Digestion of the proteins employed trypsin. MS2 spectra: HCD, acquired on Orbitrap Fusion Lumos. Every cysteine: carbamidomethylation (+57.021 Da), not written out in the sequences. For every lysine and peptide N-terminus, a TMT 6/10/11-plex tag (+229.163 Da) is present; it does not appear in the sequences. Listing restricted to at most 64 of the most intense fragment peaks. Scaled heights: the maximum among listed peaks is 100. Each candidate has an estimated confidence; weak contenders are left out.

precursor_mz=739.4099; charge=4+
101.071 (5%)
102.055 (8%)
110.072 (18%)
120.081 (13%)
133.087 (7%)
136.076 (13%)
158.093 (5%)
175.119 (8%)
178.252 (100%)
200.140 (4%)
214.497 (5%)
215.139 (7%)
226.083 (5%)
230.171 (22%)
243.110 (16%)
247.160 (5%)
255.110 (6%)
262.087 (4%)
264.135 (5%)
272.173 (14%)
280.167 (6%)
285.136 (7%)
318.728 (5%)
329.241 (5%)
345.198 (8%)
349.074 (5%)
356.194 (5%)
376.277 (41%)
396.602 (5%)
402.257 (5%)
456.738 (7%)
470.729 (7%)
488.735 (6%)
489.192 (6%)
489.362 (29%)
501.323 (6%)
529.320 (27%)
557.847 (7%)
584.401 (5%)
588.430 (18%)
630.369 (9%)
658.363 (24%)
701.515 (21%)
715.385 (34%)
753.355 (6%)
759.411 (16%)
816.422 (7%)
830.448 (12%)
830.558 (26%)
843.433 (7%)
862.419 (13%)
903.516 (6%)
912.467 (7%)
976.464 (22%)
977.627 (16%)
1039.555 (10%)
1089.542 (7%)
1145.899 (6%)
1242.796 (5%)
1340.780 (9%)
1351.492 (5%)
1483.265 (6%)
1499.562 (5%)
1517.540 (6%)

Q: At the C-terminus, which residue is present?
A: K = lysine.

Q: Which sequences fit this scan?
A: DLAEGM[+15.9949]NLVNQIAPEHFELVIK (prob. 0.99)

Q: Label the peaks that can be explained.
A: 376.277 [y1] | 489.362 [y2] | 588.430 [y3] | 701.515 [y4] | 830.558 [y5] | 977.627 [y6] | 557.847 [y7^2] | 1340.780 [y9] | 345.198 [b1] | 529.320 [b3] | 658.363 [b4] | 715.385 [b5] | 862.419 [b6] | 976.464 [b7] | 1089.542 [b8] | 912.467 [b7-CH4SO] | 501.323 [a3] | 630.369 [a4] | 243.110 [int(NQ)] | 262.087 [int(M[+15.9949]N)] | 285.136 [int(HF)] | 356.194 [int(NQI)] | 753.355 [int(PEHFEL)] | 101.071 [Imm-Q] | 102.055 [Imm-E] | 110.072 [Imm-H] | 120.081 [Imm-F] | 230.171 [cleaved tag]

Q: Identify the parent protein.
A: Histidinol dehydrogenase (hisD, B8FP19), residues 309 to 330.

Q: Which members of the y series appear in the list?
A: y1, y2, y3, y4, y5, y6, y7 and y9.